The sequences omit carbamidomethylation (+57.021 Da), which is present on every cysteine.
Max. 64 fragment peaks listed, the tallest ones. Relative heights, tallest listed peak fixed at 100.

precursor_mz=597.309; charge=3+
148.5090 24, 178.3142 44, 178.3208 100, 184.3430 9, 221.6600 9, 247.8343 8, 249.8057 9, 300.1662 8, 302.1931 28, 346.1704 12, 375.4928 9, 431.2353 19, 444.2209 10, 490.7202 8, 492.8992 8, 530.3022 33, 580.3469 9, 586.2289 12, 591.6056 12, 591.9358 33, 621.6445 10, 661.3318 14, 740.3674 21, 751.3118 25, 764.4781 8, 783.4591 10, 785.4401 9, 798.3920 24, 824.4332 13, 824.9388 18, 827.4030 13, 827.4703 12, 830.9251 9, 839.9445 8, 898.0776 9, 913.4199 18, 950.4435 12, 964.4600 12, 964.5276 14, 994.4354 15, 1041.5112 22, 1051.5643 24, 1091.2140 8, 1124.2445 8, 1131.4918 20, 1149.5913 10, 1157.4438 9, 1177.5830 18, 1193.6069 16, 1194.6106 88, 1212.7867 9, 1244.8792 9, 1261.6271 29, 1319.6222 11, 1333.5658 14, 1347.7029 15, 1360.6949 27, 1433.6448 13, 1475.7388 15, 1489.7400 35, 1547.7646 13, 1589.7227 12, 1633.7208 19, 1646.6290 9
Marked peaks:
m/z 1489.7400: z14
m/z 530.3022: c5
m/z 1261.6271: z12
m/z 302.1931: c3
m/z 1360.6949: z13
m/z 1051.5643: c10
m/z 740.3674: z7
m/z 431.2353: c4
m/z 1347.7029: c13
m/z 1475.7388: c14-H
m/z 964.5276: c9
m/z 1547.7646: z15+H
m/z 827.4030: z8
m/z 964.4600: z9
m/z 827.4703: c8
m/z 444.2209: z4
Candidate peptides: {"RAGEVSPLHSAPQESKP": "90%"}
PTMs: none
Explained intensity: 28%
Cleavages seen: 7 of 16
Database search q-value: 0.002
Precursor neutral mass: 1788.905 Da

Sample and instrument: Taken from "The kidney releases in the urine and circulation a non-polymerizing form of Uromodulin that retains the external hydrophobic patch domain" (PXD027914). Recorded for this sample: organism: Homo sapiens; method: Orbitrap Fusion Lumos, trypsin digest, EThcD. Proteins were cut into peptides with trypsin. These are EThcD spectra.